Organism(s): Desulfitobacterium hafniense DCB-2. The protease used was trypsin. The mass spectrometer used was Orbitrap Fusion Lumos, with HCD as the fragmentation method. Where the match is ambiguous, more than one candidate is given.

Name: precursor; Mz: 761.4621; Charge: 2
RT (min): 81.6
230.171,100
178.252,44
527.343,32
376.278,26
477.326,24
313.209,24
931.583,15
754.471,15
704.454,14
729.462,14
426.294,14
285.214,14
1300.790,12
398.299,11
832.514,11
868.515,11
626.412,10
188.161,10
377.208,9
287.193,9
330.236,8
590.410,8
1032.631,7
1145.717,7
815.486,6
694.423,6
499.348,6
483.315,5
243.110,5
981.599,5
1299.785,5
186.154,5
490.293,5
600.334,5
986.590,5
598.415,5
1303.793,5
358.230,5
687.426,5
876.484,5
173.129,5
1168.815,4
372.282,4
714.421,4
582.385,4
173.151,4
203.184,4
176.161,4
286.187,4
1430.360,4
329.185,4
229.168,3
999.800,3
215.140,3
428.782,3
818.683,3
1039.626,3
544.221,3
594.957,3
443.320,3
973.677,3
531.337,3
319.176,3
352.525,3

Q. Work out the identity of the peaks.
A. y1 +K[+229.1629] 376.278, y2 +T 477.326, y3 +L 590.410, y4 +N 704.454, y5 +Q 832.514, y6 +V 931.583, y7 +T 1032.631, y8 +L 1145.717, b1 +[+229.1629]-M[+15.9949] 377.208, b2 +L 490.293, y4-NH3 687.426, y5-NH3 815.486, b2-CH4SO 426.294, b3-CH4SO 527.343, b4-CH4SO 626.412, b5-CH4SO 754.471, b6-CH4SO 868.515, b7-CH4SO 981.599, parent-CH4SO^2 729.462, int(TVQ) 329.185, cleaved tag 230.171

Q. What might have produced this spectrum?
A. [+229.1629]-M[+15.9949]LTVQNLTK[+229.1629]
Confidence: high

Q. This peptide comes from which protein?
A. ABC transporter related (Dhaf_2830, B8FXD5), residues 1 to 9.

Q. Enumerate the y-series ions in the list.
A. y1, y2, y3, y4, y5, y6, y7 and y8.

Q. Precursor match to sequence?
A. Theoretical m/z = 761.4574, thus error = +6.2 ppm.